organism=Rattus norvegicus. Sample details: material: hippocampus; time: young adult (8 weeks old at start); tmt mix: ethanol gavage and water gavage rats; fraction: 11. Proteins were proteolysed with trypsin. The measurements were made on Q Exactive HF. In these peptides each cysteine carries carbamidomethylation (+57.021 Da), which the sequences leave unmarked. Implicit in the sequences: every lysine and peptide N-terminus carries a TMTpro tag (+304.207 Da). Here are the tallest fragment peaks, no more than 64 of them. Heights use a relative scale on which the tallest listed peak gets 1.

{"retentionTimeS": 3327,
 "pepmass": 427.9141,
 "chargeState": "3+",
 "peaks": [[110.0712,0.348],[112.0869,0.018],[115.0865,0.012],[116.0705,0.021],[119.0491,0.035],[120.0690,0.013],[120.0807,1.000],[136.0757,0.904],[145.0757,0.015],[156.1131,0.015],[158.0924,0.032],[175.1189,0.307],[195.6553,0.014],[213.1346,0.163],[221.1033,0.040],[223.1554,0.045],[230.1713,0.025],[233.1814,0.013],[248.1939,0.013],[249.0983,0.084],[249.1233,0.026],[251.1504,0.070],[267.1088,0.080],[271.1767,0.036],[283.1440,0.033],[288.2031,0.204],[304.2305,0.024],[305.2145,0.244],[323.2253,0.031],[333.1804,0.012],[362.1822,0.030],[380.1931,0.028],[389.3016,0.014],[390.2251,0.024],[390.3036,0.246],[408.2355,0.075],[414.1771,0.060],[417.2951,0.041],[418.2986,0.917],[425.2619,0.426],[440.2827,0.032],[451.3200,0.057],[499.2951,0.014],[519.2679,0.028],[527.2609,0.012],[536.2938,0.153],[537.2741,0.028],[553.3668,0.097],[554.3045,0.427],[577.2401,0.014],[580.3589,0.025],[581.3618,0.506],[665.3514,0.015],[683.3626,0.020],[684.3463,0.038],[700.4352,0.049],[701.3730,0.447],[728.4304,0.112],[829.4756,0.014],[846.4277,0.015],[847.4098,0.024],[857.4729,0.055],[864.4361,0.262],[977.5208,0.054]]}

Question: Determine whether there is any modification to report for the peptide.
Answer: No reportable modification.

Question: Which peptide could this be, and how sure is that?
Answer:
#1 LYFEHLR	secure, 99%

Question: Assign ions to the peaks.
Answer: 175.1189 is y1 +R | 288.2031 is y2 +L | 425.2619 is y3 +H | 213.1346 is y3^2 | 554.3045 is y4 +E | 701.3730 is y5 +F | 864.4361 is y6 +Y | 418.2986 is b1 +L | 581.3618 is b2 +Y | 728.4304 is b3 +F | 857.4729 is b4 +E | 158.0924 is y1-NH3 | 271.1767 is y2-NH3 | 408.2355 is y3-NH3 | 536.2938 is y4-H2O | 537.2741 is y4-NH3 | 683.3626 is y5-H2O | 684.3463 is y5-NH3 | 846.4277 is y6-H2O | 847.4098 is y6-NH3 | 390.3036 is a1 | 553.3668 is a2 | 700.4352 is a3 | 829.4756 is a4 | 223.1554 is int HL-CO | 249.0983 is int EH-H2O | 251.1504 is int HL | 267.1088 is int EH | 362.1822 is int EHL-H2O | 380.1931 is int EHL | 414.1771 is int FEH | 527.2609 is int FEHL | 577.2401 is int YFEH | 110.0712 is imm(H) | 112.0869 is imm(R-NH3) | 120.0807 is imm(F) | 136.0757 is imm(Y) | 305.2145 is whole tag

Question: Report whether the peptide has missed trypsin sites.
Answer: No, none.

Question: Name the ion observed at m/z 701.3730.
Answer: You are looking at y5 at m/z 701.3730, which corresponds to the last 5 residues (FEHLR), charge 1+.